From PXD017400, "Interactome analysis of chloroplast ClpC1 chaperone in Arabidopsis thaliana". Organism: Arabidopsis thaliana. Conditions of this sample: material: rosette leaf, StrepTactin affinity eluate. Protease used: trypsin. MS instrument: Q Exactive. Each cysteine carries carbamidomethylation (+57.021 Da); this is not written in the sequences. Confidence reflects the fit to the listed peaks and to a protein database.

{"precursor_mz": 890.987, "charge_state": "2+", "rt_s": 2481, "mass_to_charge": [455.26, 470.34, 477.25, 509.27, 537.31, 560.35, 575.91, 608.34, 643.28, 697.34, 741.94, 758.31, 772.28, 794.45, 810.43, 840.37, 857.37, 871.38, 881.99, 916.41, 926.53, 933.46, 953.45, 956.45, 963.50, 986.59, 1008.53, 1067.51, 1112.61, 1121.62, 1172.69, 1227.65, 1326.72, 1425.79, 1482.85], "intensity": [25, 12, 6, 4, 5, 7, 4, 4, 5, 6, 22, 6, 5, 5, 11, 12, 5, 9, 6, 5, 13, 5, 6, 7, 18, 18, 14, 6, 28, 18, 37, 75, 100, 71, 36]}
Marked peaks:
- 470.34: y4
- 926.53: y8
- 1112.61: y9 +W
- 1227.65: y10 +D
- 1326.72: y11 +V
- 1425.79: y12 +V
- 455.26: b4
- 537.31: b5-NH3
- 953.45: b8-NH3
- 1067.51: b9-NH3
- 881.99: prec-H2O++
First choice: NLQVVDWDNNLLPLK - very likely, 90%
Monoisotopic mass: 1779.9519 Da
Share of listed intensity explained: 57%
Measured neutral mass: 1779.959 Da
Order taken from the database: N1-Q3, D8-L11, L12-K15
Apparently also in the isolation window: VPTPNVSVVDLVVQVSK (2+), giving b5 509.27, y5 560.35, b6 608.34, b8 794.45, y9 986.59, b11 1121.62, y11 1172.69